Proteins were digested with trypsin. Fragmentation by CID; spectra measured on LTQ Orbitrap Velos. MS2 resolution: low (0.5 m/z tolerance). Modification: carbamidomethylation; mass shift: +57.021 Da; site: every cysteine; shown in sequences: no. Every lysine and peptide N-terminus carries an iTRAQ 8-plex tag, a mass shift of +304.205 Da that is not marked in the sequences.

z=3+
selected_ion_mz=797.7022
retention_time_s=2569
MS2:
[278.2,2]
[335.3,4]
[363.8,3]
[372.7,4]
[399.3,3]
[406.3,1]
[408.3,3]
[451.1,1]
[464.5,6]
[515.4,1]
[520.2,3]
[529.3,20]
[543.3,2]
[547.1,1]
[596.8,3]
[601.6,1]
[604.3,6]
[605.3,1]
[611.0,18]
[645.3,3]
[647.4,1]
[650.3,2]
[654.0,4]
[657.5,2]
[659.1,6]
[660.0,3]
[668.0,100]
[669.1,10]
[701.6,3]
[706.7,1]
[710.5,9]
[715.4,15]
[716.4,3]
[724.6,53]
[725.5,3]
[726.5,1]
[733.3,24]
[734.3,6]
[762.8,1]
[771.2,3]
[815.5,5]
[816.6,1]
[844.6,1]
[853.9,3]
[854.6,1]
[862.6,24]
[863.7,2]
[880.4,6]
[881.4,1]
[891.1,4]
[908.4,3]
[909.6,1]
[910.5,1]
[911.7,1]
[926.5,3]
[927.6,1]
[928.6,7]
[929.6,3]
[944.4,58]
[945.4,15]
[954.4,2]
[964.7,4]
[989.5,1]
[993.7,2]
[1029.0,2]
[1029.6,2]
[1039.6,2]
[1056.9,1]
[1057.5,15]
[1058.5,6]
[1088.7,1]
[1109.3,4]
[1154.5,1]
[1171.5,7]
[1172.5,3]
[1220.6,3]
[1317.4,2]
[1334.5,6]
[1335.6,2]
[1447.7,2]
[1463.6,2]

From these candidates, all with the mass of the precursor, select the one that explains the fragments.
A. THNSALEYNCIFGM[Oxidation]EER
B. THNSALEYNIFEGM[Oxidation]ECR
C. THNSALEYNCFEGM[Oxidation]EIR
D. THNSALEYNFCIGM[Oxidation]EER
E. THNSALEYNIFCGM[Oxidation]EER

Candidate B.

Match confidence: 99%
Assigned peaks:
ion	m/z
y2	335.3
b4²⁺	372.7
b5²⁺	408.3
y8²⁺ or b7²⁺	529.3
b2	543.3
b8²⁺	611.0
b9²⁺ or y10²⁺	668.0
b10-H2O²⁺	715.4
b10²⁺	724.6
b5	815.5
b5 M+1	816.6
b12²⁺	862.6
b13²⁺	891.1
y7-H2O	926.5
y7-H2O M+1	927.6
b6	928.6
b6 M+1	929.6
y7	944.4
y7 M+1	945.4
b14²⁺	964.7
b15²⁺	1029.0
b7 or y8	1057.5
b16²⁺	1109.3
y9	1171.5
y9 M+1	1172.5
b8	1220.6
b10	1447.7
y11	1463.6